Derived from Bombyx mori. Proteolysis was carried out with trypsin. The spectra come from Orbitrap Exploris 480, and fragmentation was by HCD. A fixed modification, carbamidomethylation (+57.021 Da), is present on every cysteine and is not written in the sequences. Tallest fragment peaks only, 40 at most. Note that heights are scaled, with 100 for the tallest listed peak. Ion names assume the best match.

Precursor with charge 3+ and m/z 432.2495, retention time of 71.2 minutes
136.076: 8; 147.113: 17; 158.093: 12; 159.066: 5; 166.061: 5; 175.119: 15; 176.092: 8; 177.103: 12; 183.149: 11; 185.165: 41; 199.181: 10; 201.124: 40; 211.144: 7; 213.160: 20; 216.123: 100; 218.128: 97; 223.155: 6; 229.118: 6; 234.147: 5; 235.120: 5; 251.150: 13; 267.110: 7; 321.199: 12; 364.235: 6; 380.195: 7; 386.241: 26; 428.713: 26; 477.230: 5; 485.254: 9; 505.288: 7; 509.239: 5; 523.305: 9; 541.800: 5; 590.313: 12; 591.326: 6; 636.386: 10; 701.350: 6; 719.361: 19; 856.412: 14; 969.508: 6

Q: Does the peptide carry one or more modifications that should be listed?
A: No.

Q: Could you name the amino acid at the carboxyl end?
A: Lysine, written K.

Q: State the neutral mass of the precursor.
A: (m/z − 1.00728) × 3 = 1293.727 Da.

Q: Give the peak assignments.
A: {"y_1": 147.11, "y_2": 234.15, "y_4": 477.23, "y_5": 590.31, "y_6": 719.36, "y_7": 856.41, "y_7^2": 428.71, "y_8": 969.51, "y_8^2": 485.25, "y_9^2": 541.80, "y_10^2": 591.33, "b_2": 213.16, "y_6-18": 701.35, "a_2": 185.17, "internal LLH": 364.24, "internal LHE": 380.20, "internal HELE": 509.24}

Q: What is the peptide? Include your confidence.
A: {"IVLLHELENSK": "secure, 99%"}

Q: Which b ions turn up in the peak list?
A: b2.

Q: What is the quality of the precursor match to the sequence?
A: From the calculated m/z, 432.2504, an error of -2.0 ppm follows.